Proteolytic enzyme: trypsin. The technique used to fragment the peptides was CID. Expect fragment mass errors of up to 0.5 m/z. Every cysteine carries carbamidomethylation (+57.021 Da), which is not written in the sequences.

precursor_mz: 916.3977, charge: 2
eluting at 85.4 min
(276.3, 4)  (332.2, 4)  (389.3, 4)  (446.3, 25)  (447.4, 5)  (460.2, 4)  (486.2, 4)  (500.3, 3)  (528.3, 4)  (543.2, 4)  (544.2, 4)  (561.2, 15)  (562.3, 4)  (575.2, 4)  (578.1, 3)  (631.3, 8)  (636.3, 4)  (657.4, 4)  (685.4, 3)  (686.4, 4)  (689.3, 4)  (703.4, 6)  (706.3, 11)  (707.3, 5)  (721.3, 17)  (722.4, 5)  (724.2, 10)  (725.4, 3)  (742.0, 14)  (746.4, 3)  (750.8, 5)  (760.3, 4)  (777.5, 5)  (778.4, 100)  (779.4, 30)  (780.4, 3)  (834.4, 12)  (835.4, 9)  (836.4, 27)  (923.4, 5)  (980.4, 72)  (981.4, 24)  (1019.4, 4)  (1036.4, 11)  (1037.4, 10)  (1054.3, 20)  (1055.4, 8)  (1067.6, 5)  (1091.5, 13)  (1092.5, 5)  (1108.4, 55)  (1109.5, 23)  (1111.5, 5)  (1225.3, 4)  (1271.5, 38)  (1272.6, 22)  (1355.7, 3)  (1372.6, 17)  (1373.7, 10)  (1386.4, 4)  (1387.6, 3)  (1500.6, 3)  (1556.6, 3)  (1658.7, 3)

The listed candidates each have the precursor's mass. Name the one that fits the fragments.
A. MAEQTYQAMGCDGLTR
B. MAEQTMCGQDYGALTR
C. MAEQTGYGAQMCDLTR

A, that is, MAEQTYQAMGCDGLTR. The counts of b and y ions that match are 22 for A, 15 for B and 14 for C.

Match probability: 0.99
Assigned peaks: 276.3 is y2; 389.3 is y3; 446.3 is y4; 721.3 is y6; 778.4 is y7; 980.4 is y9; 1108.4 is y10; 636.3 is y11^2; 1372.6 is y12; 1500.6 is y13; 750.8 is y13^2; 332.2 is b3; 460.2 is b4; 724.2 is b6; 923.4 is b8; 1054.3 is b9; 1111.5 is b10; 1386.4 is b12; 1556.6 is b14; 703.4 is y6-H2O; 760.3 is y7-H2O; 1091.5 is y10-NH3; 1355.7 is y12-NH3; 742.0 is y13-H2O^2; 706.3 is b6-H2O; 834.4 is b7-H2O; 1036.4 is b9-H2O; 561.2 is b5 or y5; 1271.5 is y11 or b11; 447.4 is y4 13C; 722.4 is y6 13C; 725.4 is b6 13C; 779.4 is y7 13C; 981.4 is y9 13C; 1055.4 is b9 13C; 1092.5 is y10-NH3 13C; 1109.5 is y10 13C; 1373.7 is y12 13C